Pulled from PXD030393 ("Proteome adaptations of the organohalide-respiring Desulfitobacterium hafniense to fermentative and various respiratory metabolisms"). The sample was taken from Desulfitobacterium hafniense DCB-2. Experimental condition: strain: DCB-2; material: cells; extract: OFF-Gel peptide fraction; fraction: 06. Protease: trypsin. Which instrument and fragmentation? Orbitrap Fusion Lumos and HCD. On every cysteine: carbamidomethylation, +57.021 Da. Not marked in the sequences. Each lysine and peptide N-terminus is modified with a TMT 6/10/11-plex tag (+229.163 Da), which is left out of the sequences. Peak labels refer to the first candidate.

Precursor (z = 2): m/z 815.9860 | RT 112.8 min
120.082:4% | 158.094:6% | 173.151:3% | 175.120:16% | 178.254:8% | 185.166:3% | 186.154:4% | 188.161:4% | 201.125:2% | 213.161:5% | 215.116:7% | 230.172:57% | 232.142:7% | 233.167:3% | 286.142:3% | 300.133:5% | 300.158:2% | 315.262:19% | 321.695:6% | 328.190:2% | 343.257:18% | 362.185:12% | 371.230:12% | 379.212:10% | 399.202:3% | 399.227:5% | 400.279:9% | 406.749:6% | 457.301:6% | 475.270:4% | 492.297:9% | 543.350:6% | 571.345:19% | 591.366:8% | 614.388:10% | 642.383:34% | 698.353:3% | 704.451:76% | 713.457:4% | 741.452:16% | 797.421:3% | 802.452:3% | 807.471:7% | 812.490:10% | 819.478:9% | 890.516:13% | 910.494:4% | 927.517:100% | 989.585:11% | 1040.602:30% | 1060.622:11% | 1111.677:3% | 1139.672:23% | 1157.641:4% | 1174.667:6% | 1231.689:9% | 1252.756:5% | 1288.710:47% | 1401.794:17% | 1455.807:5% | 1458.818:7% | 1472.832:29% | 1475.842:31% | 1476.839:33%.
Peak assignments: 175.120 = y1 +R, 232.142 = y2 +G, 379.212 = y3 +F, 492.297 = y4 +I, 591.366 = y5 +V, 704.451 = y6 +I, 819.478 = y7 +D, 890.516 = y8 +A, 989.585 = y9 +V, 1060.622 = y10 +A, 1174.667 = y11 +N, 1231.689 = y12 +G, 1288.710 = y13 +G, 343.257 = b1 +L, 400.279 = b2 +G, 457.301 = b3 +G, 571.345 = b4 +N, 642.383 = b5 +A, 741.452 = b6 +V, 812.490 = b7 +A, 927.517 = b8 +D, 1040.602 = b9 +I, 1139.672 = b10 +V, 1252.756 = b11 +I, 158.094 = y1-NH3, 215.116 = y2-NH3, 362.185 = y3-NH3, 475.270 = y4-NH3, 802.452 = y7-NH3, 1157.641 = y11-NH3, 910.494 = b8-NH3, 315.262 = a1, 543.350 = a4, 614.388 = a5, 713.457 = a6, 1111.677 = a10, 807.471 = prec-NH3^2, 185.166 = internal IV-CO, 213.161 = internal IV, 286.142 = internal VAD, 300.133 = internal GGNA, 300.158 = internal ADI, 328.190 = internal DIV, 399.227 = internal VADI, 120.082 = imm F, 230.172 = tag ion
Plausible peptides:
1. LGGNAVADIVIFGR: very high
PTMs: only the fixed ones | Chemical formula: C71[13C]4H124N19[15N]O20 | Precursor error: +10.4 ppm | Intensity explained: 79% | Backbone bonds with an ion: 13 of 13 | Organism: Desulfitobacterium hafniense | Neutral mass: 1629.957 Da | Order not fixed by the main ion series: none